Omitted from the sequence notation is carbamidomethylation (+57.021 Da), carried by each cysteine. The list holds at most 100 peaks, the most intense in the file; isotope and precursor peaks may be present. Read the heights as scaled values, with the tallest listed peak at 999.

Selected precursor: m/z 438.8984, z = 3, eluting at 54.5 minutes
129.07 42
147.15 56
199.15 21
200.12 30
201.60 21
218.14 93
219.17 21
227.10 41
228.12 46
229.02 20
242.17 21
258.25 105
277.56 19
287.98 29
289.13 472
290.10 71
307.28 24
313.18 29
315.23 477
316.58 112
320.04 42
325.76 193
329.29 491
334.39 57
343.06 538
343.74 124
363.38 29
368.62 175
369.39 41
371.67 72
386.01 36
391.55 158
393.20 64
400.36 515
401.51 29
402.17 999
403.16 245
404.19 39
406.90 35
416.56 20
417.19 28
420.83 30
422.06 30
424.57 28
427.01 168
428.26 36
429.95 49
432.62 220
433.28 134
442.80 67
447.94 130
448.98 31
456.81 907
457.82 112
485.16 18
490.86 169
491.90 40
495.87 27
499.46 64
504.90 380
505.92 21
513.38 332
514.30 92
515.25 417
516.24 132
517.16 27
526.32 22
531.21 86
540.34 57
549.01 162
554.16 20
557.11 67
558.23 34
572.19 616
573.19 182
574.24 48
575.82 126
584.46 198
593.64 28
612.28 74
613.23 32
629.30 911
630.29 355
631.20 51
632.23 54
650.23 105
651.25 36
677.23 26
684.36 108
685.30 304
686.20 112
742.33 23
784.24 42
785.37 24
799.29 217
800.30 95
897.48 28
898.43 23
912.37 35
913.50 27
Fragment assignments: [(515.25, "y4"), (258.25, "y4++"), (572.19, "y9++"), (287.98, "b3 +DGD"), (402.17, "b4 +N"), (531.21, "b5 +E"), (433.28, "precursor-H2O+++"), (403.16, "b4 M+1"), (516.24, "y4 M+1")]
Proposed peptide: DGDNERLNILR, probability 0.40 / something else, probability 0.60

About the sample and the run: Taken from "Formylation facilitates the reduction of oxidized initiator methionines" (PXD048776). Organism of origin: Escherichia coli. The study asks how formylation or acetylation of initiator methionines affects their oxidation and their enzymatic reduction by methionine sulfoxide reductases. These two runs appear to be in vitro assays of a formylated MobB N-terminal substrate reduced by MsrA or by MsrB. Sample conditions: method: C18 nanoLC, Orbitrap Fusion Lumos, positive mode, DDA CID. The proteins were cleaved with trypsin. Dissociation method: CID. Fragment m/z values are accurate only to about 0.5.